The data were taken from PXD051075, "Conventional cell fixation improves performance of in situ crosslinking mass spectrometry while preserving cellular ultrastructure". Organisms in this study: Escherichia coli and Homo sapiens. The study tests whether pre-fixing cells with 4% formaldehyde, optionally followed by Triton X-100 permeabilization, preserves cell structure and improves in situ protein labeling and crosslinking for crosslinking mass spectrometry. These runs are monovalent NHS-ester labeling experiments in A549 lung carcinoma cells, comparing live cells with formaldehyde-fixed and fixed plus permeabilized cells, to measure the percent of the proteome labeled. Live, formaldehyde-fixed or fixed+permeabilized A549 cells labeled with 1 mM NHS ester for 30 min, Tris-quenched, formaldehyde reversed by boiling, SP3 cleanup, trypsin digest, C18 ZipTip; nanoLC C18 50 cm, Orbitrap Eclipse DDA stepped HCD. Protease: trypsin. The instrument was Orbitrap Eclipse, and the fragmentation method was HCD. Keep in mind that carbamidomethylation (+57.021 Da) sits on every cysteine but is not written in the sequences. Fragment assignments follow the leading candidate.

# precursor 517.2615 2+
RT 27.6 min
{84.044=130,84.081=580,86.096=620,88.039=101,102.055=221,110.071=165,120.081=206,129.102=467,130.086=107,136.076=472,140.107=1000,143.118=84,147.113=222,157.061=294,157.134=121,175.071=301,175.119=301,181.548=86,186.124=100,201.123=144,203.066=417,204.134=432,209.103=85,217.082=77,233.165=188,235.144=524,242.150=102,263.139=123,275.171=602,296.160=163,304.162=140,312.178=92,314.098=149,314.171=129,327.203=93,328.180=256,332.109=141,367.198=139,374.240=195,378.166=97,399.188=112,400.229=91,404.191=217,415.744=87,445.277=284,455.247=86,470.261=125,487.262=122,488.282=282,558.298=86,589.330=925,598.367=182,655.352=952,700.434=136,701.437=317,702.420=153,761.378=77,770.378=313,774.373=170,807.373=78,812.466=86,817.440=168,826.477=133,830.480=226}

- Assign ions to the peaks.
  E-H2O immonium at 84.04; L/I immonium at 86.10; D immonium at 88.04; a1 at 102.06; y1 at 175.12; b2 at 217.08; y2 at 304.16; b3-H2O at 314.10; b3 at 332.11; y3 at 488.28; y4 at 589.33; y5 at 702.42; y6 at 817.44

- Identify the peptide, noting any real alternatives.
  ESDITK[+56.0262]ER
Confidence in the match: 90%

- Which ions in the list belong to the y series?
  y1, y2, y3, y4, y5 and y6.

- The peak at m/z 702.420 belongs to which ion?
  Ion: y5. m/z: 702.420. Corresponds to the last 5 residues (ITKER), charge 1+.